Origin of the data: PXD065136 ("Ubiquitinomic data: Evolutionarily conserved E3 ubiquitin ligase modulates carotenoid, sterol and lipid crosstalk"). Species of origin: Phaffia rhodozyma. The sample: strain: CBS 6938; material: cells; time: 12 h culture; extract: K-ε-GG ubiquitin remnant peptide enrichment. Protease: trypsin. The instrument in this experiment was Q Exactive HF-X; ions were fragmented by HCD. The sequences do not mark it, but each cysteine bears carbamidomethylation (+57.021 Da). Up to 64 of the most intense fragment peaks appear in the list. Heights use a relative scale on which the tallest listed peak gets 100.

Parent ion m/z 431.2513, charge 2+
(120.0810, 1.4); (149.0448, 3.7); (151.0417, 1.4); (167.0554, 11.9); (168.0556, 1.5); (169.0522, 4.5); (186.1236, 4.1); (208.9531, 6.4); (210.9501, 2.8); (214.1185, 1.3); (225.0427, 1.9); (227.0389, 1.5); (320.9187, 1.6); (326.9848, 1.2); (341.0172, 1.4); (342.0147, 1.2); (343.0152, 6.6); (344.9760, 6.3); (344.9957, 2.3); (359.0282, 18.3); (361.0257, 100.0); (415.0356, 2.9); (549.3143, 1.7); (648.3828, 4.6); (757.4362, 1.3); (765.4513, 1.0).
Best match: NVVNFLR
ID confidence: highly likely, 90%
Competing matches: none
PTMs: none; Molecular formula: C39H64N12O10; Error: +1.4 ppm; Matched intensity: 7%; Protein: Translocation protein SEC62 (A0A0F7SE39); Protein positions: 36-42; Precursor neutral mass: 860.488 Da
Explained peaks:
imm. F 120.0810
a(2)+ 186.1236
b(2)+ 214.1185
y(4)+ 549.3143
y(5)+ 648.3828